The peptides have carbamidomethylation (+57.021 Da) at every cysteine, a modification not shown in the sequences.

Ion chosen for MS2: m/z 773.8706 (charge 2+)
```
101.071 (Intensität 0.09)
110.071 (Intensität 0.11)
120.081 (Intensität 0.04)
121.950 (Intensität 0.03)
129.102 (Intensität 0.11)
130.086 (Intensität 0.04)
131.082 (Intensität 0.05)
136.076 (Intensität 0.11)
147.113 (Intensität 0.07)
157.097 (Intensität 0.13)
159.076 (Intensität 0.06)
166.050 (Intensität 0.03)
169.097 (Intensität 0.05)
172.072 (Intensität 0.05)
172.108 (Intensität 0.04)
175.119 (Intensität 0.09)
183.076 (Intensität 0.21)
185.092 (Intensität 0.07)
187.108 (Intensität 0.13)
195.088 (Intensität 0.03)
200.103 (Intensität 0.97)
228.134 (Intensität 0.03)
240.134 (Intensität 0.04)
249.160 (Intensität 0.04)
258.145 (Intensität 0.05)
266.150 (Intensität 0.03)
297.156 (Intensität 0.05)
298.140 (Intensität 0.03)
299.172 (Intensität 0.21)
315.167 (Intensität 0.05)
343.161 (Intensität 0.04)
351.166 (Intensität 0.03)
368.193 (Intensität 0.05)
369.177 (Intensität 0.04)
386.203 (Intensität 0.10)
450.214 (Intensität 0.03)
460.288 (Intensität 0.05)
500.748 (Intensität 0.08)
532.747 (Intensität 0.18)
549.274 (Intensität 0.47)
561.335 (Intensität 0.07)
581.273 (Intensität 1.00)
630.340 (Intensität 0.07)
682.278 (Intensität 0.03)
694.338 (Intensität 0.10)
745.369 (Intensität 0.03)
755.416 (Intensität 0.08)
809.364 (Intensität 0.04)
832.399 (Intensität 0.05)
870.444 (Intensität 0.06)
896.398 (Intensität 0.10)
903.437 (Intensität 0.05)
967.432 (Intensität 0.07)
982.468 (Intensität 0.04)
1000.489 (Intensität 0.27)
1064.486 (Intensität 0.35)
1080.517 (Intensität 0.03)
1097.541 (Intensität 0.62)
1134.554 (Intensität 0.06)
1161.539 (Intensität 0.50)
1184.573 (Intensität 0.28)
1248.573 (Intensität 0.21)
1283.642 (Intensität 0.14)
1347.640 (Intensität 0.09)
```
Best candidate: AQVSPPASDMLQM[Oxidation]R
Conf.: good
Not ruled out: AQVSPPASDM[Oxidation]LQMR - speculative
Too few site-determining ions to place the modification firmly.
Modifications: oxidation on M13 | Elemental formula: C63H107N19O22S2 | Share of listed intensity explained: 85% | Cleavages seen: 10 of 13 | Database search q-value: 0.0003 | Protein: Peptidase inhibitor 16 (Pi16, Q9ET66) | Protein positions: 47-60 | Measured neutral mass: 1545.727 Da | Residues the ladder does not order: A1-Q2, M10-L11, Q12-M13
Annotation (top candidate):
  175.12 y1+
  450.21 y3+
  694.34 y5+
  809.36 y6+
  896.40 y7+
  967.43 y8+
  1064.49 y9+
  532.75 y9++
  1161.54 y10+
  581.27 y10++
  1248.57 y11+
  1347.64 y12+
  200.10 b2+
  299.17 b3+
  386.20 b4+
  630.34 y5-CH4SO+
  745.37 y6-CH4SO+
  832.40 y7-CH4SO+
  903.44 y8-CH4SO+
  1000.49 y9-CH4SO+
  500.75 y9-CH4SO++
  1097.54 y10-CH4SO+
  549.27 y10-CH4SO++
  1184.57 y11-CH4SO+
  1283.64 y12-CH4SO+
  183.08 b2-NH3+
  368.19 b4-H2O+
  369.18 b4-NH3+
  172.11 a2+
  131.08 int AS-CO
  157.10 int SP-CO
  159.08 int AS
  169.10 int PA
  185.09 int SP
  187.11 int VS
  228.13 int QV
  266.15 int PPA
  297.16 int QVS-H2O
  315.17 int QVS
  101.07 imm Q

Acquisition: This sample is of Mus musculus origin. Recorded for this sample: material: blood plasma. The protein sample was treated with trypsin for digestion. Which fragmentation method? HCD.